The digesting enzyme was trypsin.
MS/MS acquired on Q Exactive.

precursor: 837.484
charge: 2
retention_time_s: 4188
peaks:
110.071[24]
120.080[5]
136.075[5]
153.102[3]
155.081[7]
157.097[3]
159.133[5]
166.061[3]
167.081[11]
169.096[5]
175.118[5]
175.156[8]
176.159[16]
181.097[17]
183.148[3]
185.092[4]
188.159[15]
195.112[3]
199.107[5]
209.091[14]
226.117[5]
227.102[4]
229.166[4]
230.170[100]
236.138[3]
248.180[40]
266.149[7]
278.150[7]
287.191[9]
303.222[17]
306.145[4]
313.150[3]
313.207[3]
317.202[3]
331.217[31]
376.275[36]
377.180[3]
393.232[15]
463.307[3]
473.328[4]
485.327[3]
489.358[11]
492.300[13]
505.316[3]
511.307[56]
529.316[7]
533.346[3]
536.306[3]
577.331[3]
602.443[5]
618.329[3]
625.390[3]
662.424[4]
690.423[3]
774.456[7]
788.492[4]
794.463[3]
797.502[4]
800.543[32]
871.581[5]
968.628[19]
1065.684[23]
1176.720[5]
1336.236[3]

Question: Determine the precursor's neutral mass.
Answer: The calculation (m/z − 1.00728) × 2 returns 1672.953 Da.

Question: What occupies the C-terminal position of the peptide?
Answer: Residue: lysine (K).

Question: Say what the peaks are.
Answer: 230.17 = tag ion, 266.15 = int PPA, 303.22 = a1, 331.22 = b1, 376.28 = y1, 489.36 = y2, 511.31 = b3-98, 533.35 = y8^2+, 577.33 = int PPAPTL, 602.44 = y3, 788.49 = precursor-98^2+, 800.54 = y5, 871.58 = y6, 968.63 = y7, 1065.68 = y8

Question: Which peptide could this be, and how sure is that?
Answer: (tmt)-TPT(ph)PPAPTLLK(tmt) (prob. 99%)